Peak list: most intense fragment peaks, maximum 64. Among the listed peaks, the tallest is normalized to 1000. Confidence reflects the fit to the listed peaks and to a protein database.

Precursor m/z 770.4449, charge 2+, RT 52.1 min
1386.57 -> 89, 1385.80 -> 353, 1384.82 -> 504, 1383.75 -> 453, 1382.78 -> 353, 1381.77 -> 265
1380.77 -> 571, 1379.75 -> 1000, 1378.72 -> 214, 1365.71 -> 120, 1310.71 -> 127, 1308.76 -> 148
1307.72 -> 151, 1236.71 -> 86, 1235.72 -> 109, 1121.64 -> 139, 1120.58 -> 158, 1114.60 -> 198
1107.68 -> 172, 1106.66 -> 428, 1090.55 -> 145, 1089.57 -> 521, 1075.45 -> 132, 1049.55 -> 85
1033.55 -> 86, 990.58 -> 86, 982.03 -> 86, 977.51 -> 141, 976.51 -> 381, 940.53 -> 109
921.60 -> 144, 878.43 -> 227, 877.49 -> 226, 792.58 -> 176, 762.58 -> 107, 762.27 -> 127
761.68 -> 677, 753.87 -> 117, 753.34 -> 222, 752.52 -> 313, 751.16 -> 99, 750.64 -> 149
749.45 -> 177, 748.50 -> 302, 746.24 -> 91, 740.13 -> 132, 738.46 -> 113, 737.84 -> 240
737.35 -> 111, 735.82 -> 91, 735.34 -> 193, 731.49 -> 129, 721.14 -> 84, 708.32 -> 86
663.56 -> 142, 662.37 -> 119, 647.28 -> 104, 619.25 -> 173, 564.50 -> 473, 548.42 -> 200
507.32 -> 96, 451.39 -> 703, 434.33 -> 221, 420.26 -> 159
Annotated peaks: 451.39 (y1 +K(tmtpro)), 564.50 (y2 +L), 663.56 (y3 +V), 792.58 (y4 +E), 921.60 (y5 +E), 1049.55 (y6 +Q), 1106.66 (y7 +G), 434.33 (b1 +(tmtpro)-E), 619.25 (b3 +GQ), 748.50 (b4 +E), 877.49 (b5 +E), 976.51 (b6 +V), 1089.57 (b7 +L), 731.49 (b4-17), 761.68 (precursor-18^2), 749.45 (b4 M+1), 977.51 (b6 M+1), 1090.55 (b7 M+1), 1107.68 (y7 M+1)
Candidate: (tmtpro)-EGQEEVLK(tmtpro)
Estimated confidence: secure
Competing matches: none in contention
Explained intensity: 38%
Backbone bonds with an ion: 7 of 7
Precursor neutral mass: 1538.875 Da
Order not fixed by the main ion series: none

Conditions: The sample was prepared from Homo sapiens. Recorded for this sample: material: cultured cells; mixed conditions: mesothelioma patient-derived cell lines 7T, 8T, 13T and healthy primary control cells. The peptides result from digestion with trypsin. The fragmentation method was CID, and the measurements were made on Orbitrap Fusion Lumos. Fragment m/z values are accurate only to about 0.5.